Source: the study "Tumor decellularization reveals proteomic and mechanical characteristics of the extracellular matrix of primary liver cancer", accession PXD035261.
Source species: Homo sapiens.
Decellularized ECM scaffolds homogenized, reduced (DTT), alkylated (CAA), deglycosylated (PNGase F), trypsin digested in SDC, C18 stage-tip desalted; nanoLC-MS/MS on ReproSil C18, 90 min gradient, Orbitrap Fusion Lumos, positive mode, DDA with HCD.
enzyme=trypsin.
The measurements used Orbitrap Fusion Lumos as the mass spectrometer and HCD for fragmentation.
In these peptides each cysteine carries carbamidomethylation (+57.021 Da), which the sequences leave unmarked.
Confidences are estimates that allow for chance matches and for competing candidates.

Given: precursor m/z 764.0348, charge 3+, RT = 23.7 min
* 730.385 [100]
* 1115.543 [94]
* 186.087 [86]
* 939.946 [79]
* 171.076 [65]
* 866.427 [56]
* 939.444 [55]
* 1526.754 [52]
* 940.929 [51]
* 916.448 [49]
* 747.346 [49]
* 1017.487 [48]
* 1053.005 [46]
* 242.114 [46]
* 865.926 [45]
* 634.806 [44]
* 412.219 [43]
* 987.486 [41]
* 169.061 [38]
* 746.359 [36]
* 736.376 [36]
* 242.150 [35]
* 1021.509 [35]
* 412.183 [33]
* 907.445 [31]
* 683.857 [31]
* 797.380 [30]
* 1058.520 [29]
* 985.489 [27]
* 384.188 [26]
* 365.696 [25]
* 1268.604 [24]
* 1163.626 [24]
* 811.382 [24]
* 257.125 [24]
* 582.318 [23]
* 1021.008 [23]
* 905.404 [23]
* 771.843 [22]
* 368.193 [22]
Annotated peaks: 169.061 b2-NH3, 171.076 internal P(+15.99)G, 186.087 b2, 242.150 internal P(+15.99)K, 257.125 b3, 365.696 y7^2, 412.219 internal P(+15.99)GP(+15.99)K, 730.385 y7, 865.926 y18^2, 866.427 y18^2+i, 907.445 y19-CH4SO^2, 916.448 y9, 939.444 y19^2, 939.946 y19^2+i, 985.489 y21-CH4SO^2, 987.486 y10, 1017.487 y21^2, 1021.008 y22-CH4SO^2, 1021.509 y22-CH4SO^2+i, 1053.005 y22^2, 1058.520 y11, 1115.543 y12, 1526.754 y16
Proposed peptide: GQAGVM(+15.99)GFP(+15.99)GP(+15.99)KGAAGEP(+15.99)GKAGER, probability 40%
Neutral mass: 2289.083 Da